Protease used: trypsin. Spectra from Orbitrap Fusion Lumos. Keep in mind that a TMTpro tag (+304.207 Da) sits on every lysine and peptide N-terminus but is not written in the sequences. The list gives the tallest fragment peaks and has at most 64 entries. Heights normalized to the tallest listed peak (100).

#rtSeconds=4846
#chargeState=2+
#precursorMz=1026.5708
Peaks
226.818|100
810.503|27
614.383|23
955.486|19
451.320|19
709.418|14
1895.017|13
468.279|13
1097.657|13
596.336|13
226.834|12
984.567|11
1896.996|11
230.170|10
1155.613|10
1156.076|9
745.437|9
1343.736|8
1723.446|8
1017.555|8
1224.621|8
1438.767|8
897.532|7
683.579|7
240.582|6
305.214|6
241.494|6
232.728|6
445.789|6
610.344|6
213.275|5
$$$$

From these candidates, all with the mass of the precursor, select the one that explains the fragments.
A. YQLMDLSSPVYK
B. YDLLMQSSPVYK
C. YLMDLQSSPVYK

YQLMDLSSPVYK, choice A.

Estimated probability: 0.99
Labelled peaks:
451.320 y(1)
614.383 y(2)
810.503 y(4)
897.532 y(5)
984.567 y(6)
1097.657 y(7)
1343.736 y(9)
468.279 b(1)
596.336 b(2)
709.418 b(3)
955.486 b(5)
1155.613 b(7)
1438.767 b(10)
1224.621 b(8)-H2O
1017.555 precursor-H2O++
305.214 cleaved tag